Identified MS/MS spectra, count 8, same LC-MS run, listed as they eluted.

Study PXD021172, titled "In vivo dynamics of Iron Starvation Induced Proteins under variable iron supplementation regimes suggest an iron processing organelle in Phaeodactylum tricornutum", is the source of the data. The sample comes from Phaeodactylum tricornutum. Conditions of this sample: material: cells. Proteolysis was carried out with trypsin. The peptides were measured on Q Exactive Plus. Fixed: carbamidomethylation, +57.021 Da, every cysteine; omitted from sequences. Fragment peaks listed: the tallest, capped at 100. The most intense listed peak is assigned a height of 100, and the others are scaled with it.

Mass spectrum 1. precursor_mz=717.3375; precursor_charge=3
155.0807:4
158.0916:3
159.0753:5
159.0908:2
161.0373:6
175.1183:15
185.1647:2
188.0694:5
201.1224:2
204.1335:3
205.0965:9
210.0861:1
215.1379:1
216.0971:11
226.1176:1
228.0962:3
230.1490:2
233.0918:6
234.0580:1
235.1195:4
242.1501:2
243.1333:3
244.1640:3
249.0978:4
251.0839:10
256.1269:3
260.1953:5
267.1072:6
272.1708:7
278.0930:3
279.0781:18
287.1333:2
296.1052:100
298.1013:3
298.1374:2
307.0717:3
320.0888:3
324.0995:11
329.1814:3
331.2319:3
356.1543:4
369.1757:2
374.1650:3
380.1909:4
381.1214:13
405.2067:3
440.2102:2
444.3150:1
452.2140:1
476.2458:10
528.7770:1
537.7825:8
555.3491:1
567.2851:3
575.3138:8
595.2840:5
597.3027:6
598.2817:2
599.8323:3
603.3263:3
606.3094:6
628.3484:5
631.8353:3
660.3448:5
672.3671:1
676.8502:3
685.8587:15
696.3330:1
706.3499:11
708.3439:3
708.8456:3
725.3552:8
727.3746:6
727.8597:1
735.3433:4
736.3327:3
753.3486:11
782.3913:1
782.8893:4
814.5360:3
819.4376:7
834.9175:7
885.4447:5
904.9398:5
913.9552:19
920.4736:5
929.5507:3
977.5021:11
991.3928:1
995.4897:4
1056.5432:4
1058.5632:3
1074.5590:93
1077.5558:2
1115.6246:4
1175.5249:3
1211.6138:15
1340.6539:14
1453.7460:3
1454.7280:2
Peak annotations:
a2 296.1052
y10 1074.5590
y17++ 913.9552
y1 175.1183
y11 1211.6138
y12 1340.6539
b3 381.1214
y9 977.5021
b2 324.0995
y6 706.3499
internal SQ 216.0971
y4 476.2458
y5 575.3138
y10++ 537.7825
y15++ 834.9175
y7 819.4376
y11-H2O++ 597.3027
internal EH 267.1072
y11++ 606.3094
y13++ 727.3746
y8 920.4736
internal GT 159.0753
y16++ 885.4447
y17-H2O++ 904.9398
internal HP 235.1195
internal EH-H2O 249.0978
y18++ 995.4897
y14-NH3++ 782.8893
internal IEH 380.1909
internal PG 155.0807
y10-H2O 1056.5432
internal GTSQ 374.1650
internal PGT 256.1269
y13 1453.7460
y1-NH3 158.0916
internal SQI 329.1814
y3 405.2067
internal IE 243.1333
y2-NH3 287.1333
internal QI 242.1501
internal TL 215.1379
y10-H2O++ 528.7770
y14-H2O++ 782.3913
Interpretation: CYGTSQIEHPGTLMVATER
Confidence: confident
Other contenders: none

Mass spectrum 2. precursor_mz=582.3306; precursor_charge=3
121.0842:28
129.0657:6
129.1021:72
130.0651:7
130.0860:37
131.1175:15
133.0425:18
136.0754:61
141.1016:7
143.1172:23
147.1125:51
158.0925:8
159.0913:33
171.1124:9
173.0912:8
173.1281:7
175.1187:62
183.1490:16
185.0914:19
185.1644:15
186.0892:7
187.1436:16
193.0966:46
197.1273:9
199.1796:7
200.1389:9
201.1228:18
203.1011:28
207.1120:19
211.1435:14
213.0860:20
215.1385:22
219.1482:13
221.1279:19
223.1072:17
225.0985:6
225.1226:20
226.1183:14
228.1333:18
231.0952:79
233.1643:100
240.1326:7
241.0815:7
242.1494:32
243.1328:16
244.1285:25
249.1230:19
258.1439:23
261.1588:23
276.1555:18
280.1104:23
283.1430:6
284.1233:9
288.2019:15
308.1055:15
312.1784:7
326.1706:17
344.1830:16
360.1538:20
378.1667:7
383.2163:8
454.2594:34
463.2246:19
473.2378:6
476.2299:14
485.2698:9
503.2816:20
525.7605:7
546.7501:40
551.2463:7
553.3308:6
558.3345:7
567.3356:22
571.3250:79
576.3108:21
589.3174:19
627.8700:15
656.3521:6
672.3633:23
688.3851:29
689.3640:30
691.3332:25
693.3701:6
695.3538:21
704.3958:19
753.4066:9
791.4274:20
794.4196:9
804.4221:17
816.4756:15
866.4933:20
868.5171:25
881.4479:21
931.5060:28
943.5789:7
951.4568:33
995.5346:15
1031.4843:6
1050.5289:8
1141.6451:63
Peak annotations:
a2 233.1643
y10++ 571.3250
y1-H2O 129.1021
y10 1141.6451
y1 147.1125
y1-NH3 130.0860
y6 688.3851
y8 931.5060
y2-H2O 258.1439
b2 261.1588
b14-NH3++ 791.4274
internal FTE-H2O 360.1538
y5 589.3174
y2 276.1555
internal PLD 326.1706
internal TEL 344.1830
y11++ 627.8700
y7 816.4756
internal FTE 378.1667
internal PLDKV 553.3308
b4-H2O 473.2378
Interpretation: LFTELPLDKVAELEK
Confidence: confident
Other contenders: none
Likely co-fragmented peptide: DPASVMFELR [z=2] - y1 175.1187, b2 213.0860, b3 284.1233, y2 288.2019, y5 695.3538, y6 794.4196, y7 881.4479

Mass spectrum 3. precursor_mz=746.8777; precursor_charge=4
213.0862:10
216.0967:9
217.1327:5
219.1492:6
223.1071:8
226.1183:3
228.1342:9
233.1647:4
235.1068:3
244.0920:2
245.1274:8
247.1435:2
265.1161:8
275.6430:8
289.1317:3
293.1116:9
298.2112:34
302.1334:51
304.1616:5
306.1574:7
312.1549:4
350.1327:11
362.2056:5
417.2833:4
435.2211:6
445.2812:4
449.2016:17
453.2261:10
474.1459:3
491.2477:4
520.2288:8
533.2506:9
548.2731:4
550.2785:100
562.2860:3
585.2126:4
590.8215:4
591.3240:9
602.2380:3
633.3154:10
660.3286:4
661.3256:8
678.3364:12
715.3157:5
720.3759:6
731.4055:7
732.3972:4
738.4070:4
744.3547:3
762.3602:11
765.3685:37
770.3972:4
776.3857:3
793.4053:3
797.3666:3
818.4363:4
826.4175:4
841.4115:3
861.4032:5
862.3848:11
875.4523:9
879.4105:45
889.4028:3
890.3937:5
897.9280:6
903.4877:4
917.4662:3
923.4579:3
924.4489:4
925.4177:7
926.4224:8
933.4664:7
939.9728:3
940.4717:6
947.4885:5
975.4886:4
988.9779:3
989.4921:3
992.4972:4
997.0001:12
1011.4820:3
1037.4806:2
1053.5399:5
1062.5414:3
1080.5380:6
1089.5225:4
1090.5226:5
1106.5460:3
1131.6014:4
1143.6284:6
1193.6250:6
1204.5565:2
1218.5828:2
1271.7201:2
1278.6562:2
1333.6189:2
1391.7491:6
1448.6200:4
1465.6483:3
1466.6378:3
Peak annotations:
y4 550.2785
y7 879.4105
y6 765.3685
internal VYEG 449.2016
b18++ 997.0001
y5 678.3364
y7-NH3 862.3848
internal YEG 350.1327
y3 453.2261
y4-NH3 533.2506
internal YE 293.1116
internal NI 228.1342
internal SQ 216.0967
b16++ 875.4523
internal YE-CO 265.1161
y4++ 275.6430
internal PF 245.1274
y2 306.1574
b13 1391.7491
b17++ isotope 940.4717
b3 362.2056
b19++ 1053.5399
y7-H2O 861.4032
internal PF-CO 217.1327
b11 1131.6014
y8 992.4972
b9 903.4877
b4 491.2477
b5 548.2731
y9 1106.5460
y13++ 797.3666
internal DDEN 474.1459
y2-NH3 289.1317
b17++ 939.9728
internal QP 226.1183
b12 1278.6562
internal EN 244.0920
Interpretation: VVYEGLKGGLDFLKDDENINSQPFMR
Confidence: confident
Other contenders: none
Likely co-fragmented peptide: FVGLM(ox)FDEDNQYELSEER [z=3] - b2 247.1435, b3 304.1616, y5 633.3154, y6 762.3602, y7 925.4177

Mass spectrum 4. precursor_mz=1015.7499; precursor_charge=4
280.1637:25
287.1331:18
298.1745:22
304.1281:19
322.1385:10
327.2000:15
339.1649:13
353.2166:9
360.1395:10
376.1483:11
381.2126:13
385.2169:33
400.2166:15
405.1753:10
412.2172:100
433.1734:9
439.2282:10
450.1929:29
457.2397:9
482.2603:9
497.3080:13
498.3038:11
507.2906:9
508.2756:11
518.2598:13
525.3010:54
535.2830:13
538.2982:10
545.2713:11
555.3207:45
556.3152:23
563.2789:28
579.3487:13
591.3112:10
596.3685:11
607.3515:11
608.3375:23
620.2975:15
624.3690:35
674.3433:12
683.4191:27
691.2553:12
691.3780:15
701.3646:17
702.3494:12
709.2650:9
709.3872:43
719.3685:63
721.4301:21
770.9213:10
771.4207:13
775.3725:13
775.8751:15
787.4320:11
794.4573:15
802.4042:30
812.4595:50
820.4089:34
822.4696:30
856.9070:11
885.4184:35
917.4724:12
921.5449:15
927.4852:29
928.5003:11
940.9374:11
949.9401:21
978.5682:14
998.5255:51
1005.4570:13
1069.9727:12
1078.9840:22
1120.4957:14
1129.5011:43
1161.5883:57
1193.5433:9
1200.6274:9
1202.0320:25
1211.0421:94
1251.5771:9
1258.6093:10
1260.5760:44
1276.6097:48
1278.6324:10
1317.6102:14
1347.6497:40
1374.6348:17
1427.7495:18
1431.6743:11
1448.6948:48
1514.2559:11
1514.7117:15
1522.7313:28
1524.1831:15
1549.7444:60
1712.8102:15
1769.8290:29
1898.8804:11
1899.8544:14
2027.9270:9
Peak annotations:
internal PSLN 412.2172
y21++ 1211.0421
b7 719.3685
y14 1549.7444
y10 1161.5883
internal PSLNL 525.3010
y9 998.5255
y7 812.4595
y13 1448.6948
y11 1276.6097
y5 555.3207
y22++ 1260.5760
y20++ 1129.5011
y12 1347.6497
y16++ 885.4184
internal PSLNLV 624.3690
b8 820.4089
y3 385.2169
b8-H2O 802.4042
y8 927.4852
y16 1769.8290
b4 450.1929
y27++ 1522.7313
b5 563.2789
y6 683.4191
internal VTP-H2O 280.1637
y21-H2O++ 1202.0320
internal PVPSLN 608.3375
y19++ 1078.9840
internal VTP 298.1745
y17++ 949.9401
b3-H2O 304.1281
b14 1427.7495
internal SAQ 287.1331
b7-H2O 701.3646
y15 1712.8102
a7 691.3780
b6 620.2975
y7-H2O 794.4573
internal NLV 327.2000
y14++ isotope 775.8751
internal SAQL 400.2166
y20-H2O++ 1120.4957
a5 535.2830
y18-H2O++ 1005.4570
internal PVPS 381.2126
y14++ 775.3725
y19-H2O++ 1069.9727
b9 917.4724
b7-NH3 702.3494
y13-NH3 1431.6743
b5-H2O 545.2713
y15++ 856.9070
y17-H2O++ 940.9374
y17 1898.8804
y4 498.3038
b3 322.1385
y11-H2O 1258.6093
internal TEE 360.1395
y5-NH3 538.2982
y22-H2O++ 1251.5771
b4-NH3 433.1734
b12 1200.6274
y18 2027.9270
Interpretation: YSAQLGVTPVPSLNLVYTEEEGYTTADYADEKGLHTK
Confidence: confident
Other contenders: none

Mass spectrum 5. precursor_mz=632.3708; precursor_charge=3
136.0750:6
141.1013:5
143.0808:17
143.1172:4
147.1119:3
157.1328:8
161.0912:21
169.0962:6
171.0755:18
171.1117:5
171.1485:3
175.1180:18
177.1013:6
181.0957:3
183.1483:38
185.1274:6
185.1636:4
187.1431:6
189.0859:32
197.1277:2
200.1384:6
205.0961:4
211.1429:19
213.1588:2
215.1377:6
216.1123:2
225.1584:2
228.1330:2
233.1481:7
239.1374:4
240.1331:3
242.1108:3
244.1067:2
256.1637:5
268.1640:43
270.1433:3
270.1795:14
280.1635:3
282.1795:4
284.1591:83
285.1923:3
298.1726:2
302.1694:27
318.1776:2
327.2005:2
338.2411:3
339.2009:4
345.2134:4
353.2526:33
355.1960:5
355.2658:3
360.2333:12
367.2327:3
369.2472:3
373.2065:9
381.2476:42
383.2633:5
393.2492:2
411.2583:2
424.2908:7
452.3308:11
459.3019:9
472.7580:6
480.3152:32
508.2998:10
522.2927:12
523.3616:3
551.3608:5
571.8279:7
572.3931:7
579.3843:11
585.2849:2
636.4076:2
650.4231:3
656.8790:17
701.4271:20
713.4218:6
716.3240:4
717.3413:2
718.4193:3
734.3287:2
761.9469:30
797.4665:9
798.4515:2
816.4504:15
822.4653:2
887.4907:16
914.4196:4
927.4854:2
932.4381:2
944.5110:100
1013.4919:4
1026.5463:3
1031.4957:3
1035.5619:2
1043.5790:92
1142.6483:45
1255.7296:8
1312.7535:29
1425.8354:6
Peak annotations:
y9 944.5110
y10 1043.5790
b3-H2O 284.1591
y11 1142.6483
internal PLG 268.1640
internal PLGL 381.2476
internal PL-CO 183.1483
b2 189.0859
internal PLGLV 480.3152
y15++ 761.9469
y13 1312.7535
b3 302.1694
a2 161.0912
y6 701.4271
internal PL 211.1429
y1 175.1180
b2-H2O 171.0755
y13++ 656.8790
y8 887.4907
y7 816.4504
internal GLV 270.1795
y3 360.2333
y10++ 522.2927
internal PLGLVV 579.3843
y4 459.3019
b4 373.2065
y16++ 797.4665
y12 1255.7296
internal LA-CO 157.1328
y11++ 571.8279
internal TL 215.1377
internal LA 185.1274
y14 1425.8354
internal AP 169.0962
internal TL-CO 187.1431
y9++ 472.7580
y14++ 713.4218
internal LG 171.1117
internal VVG 256.1637
internal AP-CO 141.1013
b4-H2O 355.1960
internal LGLV 383.2633
a4 345.2134
internal APLG 339.2009
internal LG-CO 143.1172
internal LAP 282.1795
internal LV-CO 185.1636
internal VGK 285.1923
internal GLVV 369.2472
y10-NH3 1026.5463
y9-NH3 927.4854
internal LV 213.1588
internal VVGA 327.2005
internal VGA 228.1330
internal TL-H2O 197.1277
Interpretation: STLAPLGLVVGADELVGKR
Confidence: confident
Other contenders: none

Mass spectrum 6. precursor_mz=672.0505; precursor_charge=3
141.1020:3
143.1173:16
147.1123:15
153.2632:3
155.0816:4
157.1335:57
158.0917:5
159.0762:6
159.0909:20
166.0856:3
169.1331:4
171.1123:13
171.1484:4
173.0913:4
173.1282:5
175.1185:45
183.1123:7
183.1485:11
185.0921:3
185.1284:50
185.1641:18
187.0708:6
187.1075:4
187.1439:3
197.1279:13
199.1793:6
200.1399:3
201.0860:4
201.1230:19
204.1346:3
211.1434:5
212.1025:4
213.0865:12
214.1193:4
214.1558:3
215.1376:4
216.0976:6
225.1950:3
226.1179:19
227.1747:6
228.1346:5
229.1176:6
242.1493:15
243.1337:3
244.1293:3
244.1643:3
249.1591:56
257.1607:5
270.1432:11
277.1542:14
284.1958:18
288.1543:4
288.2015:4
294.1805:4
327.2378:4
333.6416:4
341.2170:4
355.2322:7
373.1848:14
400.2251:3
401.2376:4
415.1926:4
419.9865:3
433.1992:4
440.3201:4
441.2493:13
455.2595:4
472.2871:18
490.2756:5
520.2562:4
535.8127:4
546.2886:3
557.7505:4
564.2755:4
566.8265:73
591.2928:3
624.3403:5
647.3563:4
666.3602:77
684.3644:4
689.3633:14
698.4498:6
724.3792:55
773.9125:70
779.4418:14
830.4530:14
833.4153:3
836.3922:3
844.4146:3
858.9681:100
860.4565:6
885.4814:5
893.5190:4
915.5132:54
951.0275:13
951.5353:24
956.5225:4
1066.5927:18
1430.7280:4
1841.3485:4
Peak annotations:
y15++ 858.9681
y9++ 566.8265
y13++ 773.9125
a2 157.1335
y12++ 724.3792
y16++ 915.5132
b2 185.1284
y1 175.1185
y17++ isotope 951.5353
internal TV 201.1230
y4 472.2871
internal LGL 284.1958
internal LG-CO 143.1173
internal ALG 242.1493
y14++ 830.4530
internal LG 171.1123
y17++ 951.0275
internal LP-CO 183.1485
b4 355.2322
internal TV-H2O 183.1123
internal DL 229.1176
internal LL-CO 199.1793
y6 698.4498
internal LL 227.1747
y2-NH3 257.1607
internal TV-CO 173.1282
internal LP 211.1434
y1-NH3 158.0917
y10++ 624.3403
y4-NH3++ 228.1346
internal AE-CO 173.0913
y6-NH3++ 341.2170
y12-NH3 1430.7280
a4 327.2378
internal AE 201.0860
y4-NH3 455.2595
Interpretation: LALGLVAEDYRDLLPTVR
Confidence: confident
Other contenders: none

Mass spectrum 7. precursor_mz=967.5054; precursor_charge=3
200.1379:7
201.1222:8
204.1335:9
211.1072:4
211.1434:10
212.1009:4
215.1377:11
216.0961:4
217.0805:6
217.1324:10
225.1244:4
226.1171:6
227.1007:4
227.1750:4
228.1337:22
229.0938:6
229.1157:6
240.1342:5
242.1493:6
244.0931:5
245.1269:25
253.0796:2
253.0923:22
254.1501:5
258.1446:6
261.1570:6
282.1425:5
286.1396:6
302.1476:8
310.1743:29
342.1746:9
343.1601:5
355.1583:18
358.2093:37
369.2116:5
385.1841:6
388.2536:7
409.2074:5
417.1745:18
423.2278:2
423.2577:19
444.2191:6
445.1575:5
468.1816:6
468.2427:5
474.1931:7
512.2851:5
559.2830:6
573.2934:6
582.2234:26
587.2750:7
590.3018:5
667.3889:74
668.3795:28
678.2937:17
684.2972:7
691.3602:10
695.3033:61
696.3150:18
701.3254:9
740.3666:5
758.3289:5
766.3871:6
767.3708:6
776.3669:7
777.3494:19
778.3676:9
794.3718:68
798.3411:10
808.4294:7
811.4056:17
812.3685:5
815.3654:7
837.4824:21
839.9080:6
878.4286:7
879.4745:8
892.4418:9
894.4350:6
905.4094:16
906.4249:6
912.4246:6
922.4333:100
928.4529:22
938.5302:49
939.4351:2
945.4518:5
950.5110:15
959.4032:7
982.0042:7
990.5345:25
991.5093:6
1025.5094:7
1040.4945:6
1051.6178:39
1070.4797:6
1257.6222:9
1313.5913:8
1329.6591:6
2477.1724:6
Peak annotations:
b8 922.4333
b7 794.3718
b6 695.3033
y8 938.5302
y9 1051.6178
internal LPF 358.2093
y2 310.1743
b5 582.2234
internal PF 245.1269
internal NL 228.1337
b2 253.0923
y7 837.4824
b7-NH3 777.3494
y3 423.2577
internal PGFD 417.1745
b8-NH3 905.4094
internal IT 215.1377
internal LP 211.1434
internal PF-CO 217.1324
internal LNN 342.1746
internal PGF 302.1476
b7-H2O 776.3669
internal PGFDG 474.1931
internal NL-CO 200.1379
internal QP 226.1171
a8 894.4350
b4 468.1816
internal DGL 286.1396
internal FL 261.1570
internal NN 229.0938
internal TGLP 369.2116
internal SQ 216.0961
internal LI 227.1750
Interpretation: HDSQNLVQPGFDGLNNLITGLPFLYK
Confidence: fairly confident
Other contenders: none

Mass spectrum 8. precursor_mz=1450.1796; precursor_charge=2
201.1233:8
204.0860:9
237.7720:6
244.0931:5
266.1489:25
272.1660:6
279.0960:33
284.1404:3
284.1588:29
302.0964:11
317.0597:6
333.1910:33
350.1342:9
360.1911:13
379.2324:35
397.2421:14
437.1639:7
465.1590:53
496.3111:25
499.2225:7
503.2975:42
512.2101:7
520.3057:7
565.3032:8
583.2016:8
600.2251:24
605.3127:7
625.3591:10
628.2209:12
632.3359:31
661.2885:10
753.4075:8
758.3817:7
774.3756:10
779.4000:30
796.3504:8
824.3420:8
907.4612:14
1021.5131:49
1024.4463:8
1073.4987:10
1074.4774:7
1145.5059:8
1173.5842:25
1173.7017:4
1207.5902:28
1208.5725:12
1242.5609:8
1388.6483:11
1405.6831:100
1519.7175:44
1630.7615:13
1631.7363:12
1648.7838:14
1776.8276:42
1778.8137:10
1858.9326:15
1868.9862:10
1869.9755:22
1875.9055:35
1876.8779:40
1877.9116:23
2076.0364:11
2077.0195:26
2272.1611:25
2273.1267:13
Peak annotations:
y11 1405.6831
b4 465.1590
y8 1021.5131
y12 1519.7175
y4 503.2975
y14 1776.8276
y15 1875.9055
b2 279.0960
y2 333.1910
y5 632.3359
y6 779.4000
internal PVS 284.1588
y9 1207.5902
y19 2272.1611
internal PVS-H2O 266.1489
internal PVSIV 496.3111
a5 600.2251
y7 907.4612
internal PVSI 397.2421
internal YPV 360.1911
y13-NH3 1630.7615
b5 628.2209
internal DAD 302.0964
y11-NH3 1388.6483
y17 2076.0364
b3 350.1342
internal SI 201.1233
a7 796.3504
b7 824.3420
b9 1024.4463
a4 437.1639
Interpretation: YDADYPVSIVEQNPTWNQFEGLWK
Confidence: confident
Other contenders: none